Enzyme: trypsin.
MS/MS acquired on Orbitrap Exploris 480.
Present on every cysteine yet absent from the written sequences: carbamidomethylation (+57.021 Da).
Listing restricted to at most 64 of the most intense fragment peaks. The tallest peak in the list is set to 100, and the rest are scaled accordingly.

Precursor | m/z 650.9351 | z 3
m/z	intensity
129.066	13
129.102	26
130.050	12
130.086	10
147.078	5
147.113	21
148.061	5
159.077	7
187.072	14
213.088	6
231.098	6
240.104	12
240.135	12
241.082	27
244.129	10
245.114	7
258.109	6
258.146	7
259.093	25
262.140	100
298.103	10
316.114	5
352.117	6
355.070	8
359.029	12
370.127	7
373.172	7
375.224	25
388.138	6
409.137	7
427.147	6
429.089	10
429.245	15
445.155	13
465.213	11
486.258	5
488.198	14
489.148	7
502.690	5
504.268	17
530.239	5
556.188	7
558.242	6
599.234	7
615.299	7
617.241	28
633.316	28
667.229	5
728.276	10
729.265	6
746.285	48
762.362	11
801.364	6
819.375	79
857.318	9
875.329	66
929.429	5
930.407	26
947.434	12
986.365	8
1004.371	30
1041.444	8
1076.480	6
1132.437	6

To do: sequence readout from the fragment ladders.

Since the precursor at m/z 650.9351 has charge 3+, its neutral mass is 1949.783 Da.

y ladder (C-terminus first), start = water + proton (19.018):
y1 147.113: +128.095 = K
y2 262.140: +115.027 = a mass that would fit D
y3 375.224: +113.084 = L/I
y4 504.268: +129.044 = E
y5 633.316: +129.048 = E
y6 762.362: +129.046 = E
y7 819.375: +57.013 = G
y8 947.434: +128.059 = Q
y9 1076.480: +129.046 = E
Going from the last y ion to the whole peptide (MH+): 874.31 = an unread stretch

b series, read from the N-terminus, starting from a proton (1.007):
b2 258.146: +257.139 = a gap (could be E + K, or R + T, in either order)
b3 373.172: +115.026 = D
b4 488.198: +115.026 = D
b5 617.241: +129.043 = E
b6 746.285: +129.044 = E
b7 875.329: +129.044 = E
b8 1004.371: +129.042 = E
b9 1132.437: +128.066 = Q

So far the sequence reads {257.139}DDEEEEQGEEEL{115.027}K, with masses in place of the unread parts. Each L may be isoleucine.

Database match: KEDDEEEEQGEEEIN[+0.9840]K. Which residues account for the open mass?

KE accounts for the 257.139 gap (calc. 257.138).
N[+0.9840] accounts for the 115.027 gap (calc. 115.027).
Peptide mass: 1949.786 Da (calculated).

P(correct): 0.99
Peak assignments:
mz,ion
147.113,y1
262.140,y2
375.224,y3
504.268,y4
633.316,y5
762.362,y6
819.375,y7
947.434,y8
1076.480,y9
258.146,b2
373.172,b3
488.198,b4
617.241,b5
746.285,b6
875.329,b7
1004.371,b8
502.690,b8²⁺
1132.437,b9
129.102,y1-H2O
130.086,y1-NH3
244.129,y2-H2O
245.114,y2-NH3
486.258,y4-H2O
615.299,y5-H2O
801.364,y7-H2O
929.429,y8-H2O
930.407,y8-NH3
465.213,y8-H2O²⁺
240.135,b2-H2O
599.234,b5-H2O
728.276,b6-H2O
729.265,b6-NH3
857.318,b7-H2O
986.365,b8-H2O
159.077,GE-CO internal
187.072,GE internal
231.098,EE-CO internal
241.082,EE-H2O internal
258.109,EQ internal
259.093,EE internal
298.103,GEE-H2O internal
316.114,GEE internal
370.127,EEE-H2O internal
388.138,EEE internal
445.155,GEEE internal
489.148,EDDE internal